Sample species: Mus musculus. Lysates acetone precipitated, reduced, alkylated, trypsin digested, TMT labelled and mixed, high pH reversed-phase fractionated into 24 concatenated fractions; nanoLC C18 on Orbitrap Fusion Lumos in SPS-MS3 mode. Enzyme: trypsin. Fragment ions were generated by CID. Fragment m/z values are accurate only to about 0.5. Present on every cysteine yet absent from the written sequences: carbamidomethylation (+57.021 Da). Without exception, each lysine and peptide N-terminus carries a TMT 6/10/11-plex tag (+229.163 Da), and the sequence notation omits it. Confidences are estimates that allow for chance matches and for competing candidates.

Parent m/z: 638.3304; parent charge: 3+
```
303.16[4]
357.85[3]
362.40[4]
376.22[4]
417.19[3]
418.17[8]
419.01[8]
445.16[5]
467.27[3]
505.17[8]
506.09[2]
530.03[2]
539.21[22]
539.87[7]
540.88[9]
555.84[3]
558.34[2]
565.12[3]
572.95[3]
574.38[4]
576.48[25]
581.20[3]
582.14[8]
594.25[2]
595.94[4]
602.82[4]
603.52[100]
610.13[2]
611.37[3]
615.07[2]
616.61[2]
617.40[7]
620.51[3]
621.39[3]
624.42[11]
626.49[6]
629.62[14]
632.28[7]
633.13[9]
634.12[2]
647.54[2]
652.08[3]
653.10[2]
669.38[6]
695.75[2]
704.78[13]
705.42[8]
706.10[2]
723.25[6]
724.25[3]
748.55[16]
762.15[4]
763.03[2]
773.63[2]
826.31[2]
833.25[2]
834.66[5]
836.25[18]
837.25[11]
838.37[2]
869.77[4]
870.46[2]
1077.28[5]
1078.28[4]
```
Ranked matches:
#1 FAFQLPFAEGASDGAR, firm, 99%
Modified residues: only the fixed ones
Monoisotopic mass: 1911.9682 Da
Precursor error: +0.6 ppm
Bonds covered: 8 of 15
Measured neutral mass: 1911.969 Da
Fragment annotation: 303.16: y(3), 417.19: y(9) 2+, 418.17: y(4), 505.17: y(5), 506.09: y(5) isotope, 539.21: y(11) 2+, 540.88: b(7) 2+, 576.48: b(8) 2+, 633.13: y(7), 634.12: y(7) isotope, 704.78: b(11) 2+, 723.25: b(4), 724.25: b(4) isotope, 748.55: b(12) 2+, 762.15: y(8), 763.03: y(8) isotope, 833.25: y(9), 836.25: b(5), 837.25: b(5) isotope, 1077.28: y(11), 1078.28: y(11) isotope